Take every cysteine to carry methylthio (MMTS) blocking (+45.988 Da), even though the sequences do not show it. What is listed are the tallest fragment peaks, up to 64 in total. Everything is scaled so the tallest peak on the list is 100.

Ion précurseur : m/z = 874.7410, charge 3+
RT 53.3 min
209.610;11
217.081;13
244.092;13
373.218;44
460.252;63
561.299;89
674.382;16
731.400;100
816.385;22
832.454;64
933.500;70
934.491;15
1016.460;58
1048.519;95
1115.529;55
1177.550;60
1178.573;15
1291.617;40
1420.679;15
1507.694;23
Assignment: KKNESNDAEVSENEDTTGLTSPTR [99%]
Modifications: none
Matched intensity: 95%
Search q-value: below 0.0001
From protein: Ubiquitin carboxyl-terminal hydrolase 2 (UBP2, Q01476)
Location: 897-920
Taxon: Saccharomyces cerevisiae
Measured neutral mass: 2621.201 Da
Ion assignments:
mz,ion
217.081,internal ES
244.092,internal NE
373.218,y3
460.252,y4
561.299,y5
674.382,y6
731.400,y7
816.385,b7
832.454,y8
933.500,y9
1016.460,b9
1048.519,y10
1115.529,b10
1177.550,y11
1291.617,y12
1420.679,y13
1507.694,y14

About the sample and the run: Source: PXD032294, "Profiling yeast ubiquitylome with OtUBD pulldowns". Sample source (organism): Saccharomyces cerevisiae. The sample was digested using trypsin. MS used: Q Exactive.